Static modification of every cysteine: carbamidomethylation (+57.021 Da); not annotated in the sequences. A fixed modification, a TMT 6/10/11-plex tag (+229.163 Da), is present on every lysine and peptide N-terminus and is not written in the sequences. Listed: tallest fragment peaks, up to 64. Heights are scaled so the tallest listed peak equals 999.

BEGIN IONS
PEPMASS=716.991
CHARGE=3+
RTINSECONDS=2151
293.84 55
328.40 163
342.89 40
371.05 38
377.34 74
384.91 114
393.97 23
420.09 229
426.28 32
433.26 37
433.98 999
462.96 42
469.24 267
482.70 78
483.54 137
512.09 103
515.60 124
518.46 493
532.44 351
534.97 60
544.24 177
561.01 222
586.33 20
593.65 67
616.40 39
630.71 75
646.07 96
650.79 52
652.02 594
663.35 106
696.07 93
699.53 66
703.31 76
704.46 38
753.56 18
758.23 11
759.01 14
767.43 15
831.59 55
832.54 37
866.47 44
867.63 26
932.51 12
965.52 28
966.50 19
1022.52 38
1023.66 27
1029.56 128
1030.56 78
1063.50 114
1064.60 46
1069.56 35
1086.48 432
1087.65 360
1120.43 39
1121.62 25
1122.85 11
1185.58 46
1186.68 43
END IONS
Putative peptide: RMS(ph)S(ph)LVGPTQSFFM(ox)R
P(correct): 99%
Also possible: none
Modified residues: phosphorylation on S3, phosphorylation on S4 and oxidation on M14
Elemental formula: C84[13C]4H144N23[15N]O30P2S2
Bond coverage: 8 of 14
Protein match: B-lymphocyte antigen CD20 (MS4A1, P11836)
Protein positions: 33-47
Species: Homo sapiens
Identified fragments: b5-H3PO4++ at 433.98, y9+ at 1086.48, y9+ M+1 at 1087.65, b6++ at 532.44, y3+ at 469.24, b7++ at 561.01, y9++ at 544.24, b6-H3PO4++ at 483.54, y8+ at 1029.56, y8++ at 515.60, b6+ at 1063.50, b7-H3PO4++ at 512.09, y8+ M+1 at 1030.56, b5++ at 482.70, y5+ at 703.31, b4-H3PO4++ at 377.34, b3-H3PO4++ at 293.84, b9-H2O++ at 650.79, b6+ M+1 at 1064.60, y10+ at 1185.58, b5-H3PO4+ at 866.47, b7+ at 1120.43, y4+ at 616.40, b7-H3PO4+ at 1022.52, y5+ M+1 at 704.46, b4++ at 426.28, b6-H3PO4+ at 965.52, b7-H3PO4+ M+1 at 1023.66, b5-H3PO4+ M+1 at 867.63, b7+ M+1 at 1121.62, b3-H3PO4+ at 586.33, b6-H3PO4+ M+1 at 966.50, y7+ at 932.51

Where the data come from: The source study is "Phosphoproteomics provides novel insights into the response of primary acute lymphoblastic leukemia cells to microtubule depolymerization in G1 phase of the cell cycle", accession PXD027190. The sample was obtained from Homo sapiens. The protein sample was treated with trypsin for digestion. MS instrument: Orbitrap Fusion Lumos. Fragment tolerance: 0.5 m/z.